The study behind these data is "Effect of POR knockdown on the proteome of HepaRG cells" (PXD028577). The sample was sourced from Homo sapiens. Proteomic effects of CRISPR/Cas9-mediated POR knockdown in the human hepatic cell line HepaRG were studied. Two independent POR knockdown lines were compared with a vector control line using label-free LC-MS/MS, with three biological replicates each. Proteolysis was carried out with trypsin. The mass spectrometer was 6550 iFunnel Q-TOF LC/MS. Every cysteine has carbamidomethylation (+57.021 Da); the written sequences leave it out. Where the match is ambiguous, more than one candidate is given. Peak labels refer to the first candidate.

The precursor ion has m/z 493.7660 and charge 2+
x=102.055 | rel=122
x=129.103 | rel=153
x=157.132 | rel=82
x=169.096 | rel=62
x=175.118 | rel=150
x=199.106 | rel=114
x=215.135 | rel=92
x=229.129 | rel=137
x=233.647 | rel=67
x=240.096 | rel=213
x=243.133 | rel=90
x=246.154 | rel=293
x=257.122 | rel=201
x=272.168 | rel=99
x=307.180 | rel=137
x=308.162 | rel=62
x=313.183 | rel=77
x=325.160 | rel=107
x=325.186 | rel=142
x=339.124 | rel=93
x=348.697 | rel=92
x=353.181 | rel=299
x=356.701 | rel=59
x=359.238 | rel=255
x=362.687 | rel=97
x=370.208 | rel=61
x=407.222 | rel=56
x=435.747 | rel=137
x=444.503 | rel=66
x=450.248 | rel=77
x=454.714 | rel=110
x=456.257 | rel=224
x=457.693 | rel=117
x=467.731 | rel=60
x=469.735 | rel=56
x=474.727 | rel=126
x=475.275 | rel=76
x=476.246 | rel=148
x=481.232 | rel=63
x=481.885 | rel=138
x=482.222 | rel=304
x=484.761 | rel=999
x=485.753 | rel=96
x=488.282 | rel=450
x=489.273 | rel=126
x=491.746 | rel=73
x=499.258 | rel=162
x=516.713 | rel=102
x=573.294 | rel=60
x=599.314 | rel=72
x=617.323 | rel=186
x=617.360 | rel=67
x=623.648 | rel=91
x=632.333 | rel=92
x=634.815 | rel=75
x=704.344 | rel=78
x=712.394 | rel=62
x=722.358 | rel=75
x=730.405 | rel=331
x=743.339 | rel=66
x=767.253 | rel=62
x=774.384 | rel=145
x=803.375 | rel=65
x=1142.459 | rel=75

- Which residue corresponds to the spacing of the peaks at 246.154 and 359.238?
  The spacing comes out at 113.084. That corresponds to leucine or isoleucine (L/I), residue mass 113.084.

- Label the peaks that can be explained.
  y1 175.12, y2 246.15, y3 359.24, y4 488.28, y5 617.32, y6 730.41, b2 257.12, b3 370.21, y5-H2O 599.31, y6-H2O 712.39, y6-H2O^2 356.70, b2-NH3 240.10, b3-NH3 353.18, b4-H2O 481.23, b4-NH3 482.22, a2 229.13, p-H2O^2 484.76, int(LE) 243.13, imm. E 102.06

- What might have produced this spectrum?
  QQLEELAR - 0.99

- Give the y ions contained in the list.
  y1, y2, y3, y4, y5 and y6.

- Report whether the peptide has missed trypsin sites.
  No, none.

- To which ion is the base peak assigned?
  For m/z 484.761, the assignment is p-H2O^2: the whole peptide after loss of water.